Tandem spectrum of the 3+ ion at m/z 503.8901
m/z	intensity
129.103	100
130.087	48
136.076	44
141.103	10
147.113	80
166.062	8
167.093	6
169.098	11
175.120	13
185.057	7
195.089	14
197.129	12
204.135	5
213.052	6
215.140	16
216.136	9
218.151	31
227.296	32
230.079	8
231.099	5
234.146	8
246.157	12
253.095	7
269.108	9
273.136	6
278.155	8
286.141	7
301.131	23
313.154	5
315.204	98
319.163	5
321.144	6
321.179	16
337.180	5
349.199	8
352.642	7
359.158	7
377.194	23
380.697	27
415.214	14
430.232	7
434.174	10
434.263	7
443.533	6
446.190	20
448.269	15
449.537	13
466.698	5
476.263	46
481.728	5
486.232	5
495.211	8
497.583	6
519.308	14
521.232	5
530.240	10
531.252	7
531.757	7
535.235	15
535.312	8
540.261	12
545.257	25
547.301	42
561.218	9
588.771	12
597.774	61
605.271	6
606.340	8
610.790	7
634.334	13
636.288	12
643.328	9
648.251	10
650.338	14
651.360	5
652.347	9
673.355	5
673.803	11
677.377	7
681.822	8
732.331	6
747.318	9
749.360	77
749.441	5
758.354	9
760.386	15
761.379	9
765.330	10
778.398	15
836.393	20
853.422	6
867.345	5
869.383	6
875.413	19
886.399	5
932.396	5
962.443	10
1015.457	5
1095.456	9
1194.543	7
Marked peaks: 147.113: y1 +K | 278.155: y2 +M | 415.214: y3 +H | 530.240: y4 +D | 643.328: y5 +I | 758.354: y6 +D | 1015.457: y8 +EQ | 605.271: y10²⁺ +GH | 673.803: y11²⁺ +H | 449.537: y11³⁺ | 301.131: b2 +YH | 495.211: b4 +GH | 867.345: b7 +EQD | 434.174: b7²⁺ | 1095.456: b9 +ID | 129.103: y1-H2O | 130.087: y1-NH3 | 869.383: y7-NH3 | 273.136: a2 | 136.076: imm(Y)
Likeliest peptide: YHGHEQDIDHMK
Confidence: confident, 99%
Chemical formula: C64H92N20O21S
Mass error: +1.2 ppm
Matched intensity: 28%
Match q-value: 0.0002

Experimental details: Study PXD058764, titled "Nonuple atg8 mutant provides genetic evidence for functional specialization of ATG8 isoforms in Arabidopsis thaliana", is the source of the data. The sample originates from Arabidopsis thaliana. Sample conditions: strain: Col-0; material: seedlings, 7-day-old; extract: streptavidin pull-down of biotinylated proteins, on-bead trypsin digest. enzyme=trypsin. Fragmentation by HCD; spectra measured on Orbitrap Exploris 480.